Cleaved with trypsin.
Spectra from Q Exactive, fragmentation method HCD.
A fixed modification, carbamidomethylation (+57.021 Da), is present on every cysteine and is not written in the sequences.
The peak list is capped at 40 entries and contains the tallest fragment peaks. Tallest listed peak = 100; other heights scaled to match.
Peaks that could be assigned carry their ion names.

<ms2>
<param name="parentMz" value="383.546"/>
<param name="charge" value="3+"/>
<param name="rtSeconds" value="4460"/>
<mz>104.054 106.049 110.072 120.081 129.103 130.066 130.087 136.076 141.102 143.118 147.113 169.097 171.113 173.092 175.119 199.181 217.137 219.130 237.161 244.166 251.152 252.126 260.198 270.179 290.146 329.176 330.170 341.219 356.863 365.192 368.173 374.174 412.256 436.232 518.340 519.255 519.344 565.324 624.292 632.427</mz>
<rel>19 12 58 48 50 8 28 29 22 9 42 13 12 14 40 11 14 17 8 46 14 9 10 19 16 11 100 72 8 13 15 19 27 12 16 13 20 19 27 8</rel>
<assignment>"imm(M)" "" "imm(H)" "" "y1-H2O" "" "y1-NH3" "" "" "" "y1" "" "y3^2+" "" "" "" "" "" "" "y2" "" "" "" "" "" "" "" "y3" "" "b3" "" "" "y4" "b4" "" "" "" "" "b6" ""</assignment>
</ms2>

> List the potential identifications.
NLHAMGIAPPK (firm, 99%)

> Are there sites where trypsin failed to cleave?
No site was missed.

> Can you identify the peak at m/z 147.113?
The signal at m/z 147.113 is annotated y1: the last residue (K), charge 1+.

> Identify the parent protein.
U4/U6 small nuclear ribonucleoprotein Prp3 (PRPF3, Q5ZJ85, Gallus gallus), residues 234 to 244 (shared; other genes: 9).

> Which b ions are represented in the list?
b3, b4 and b6.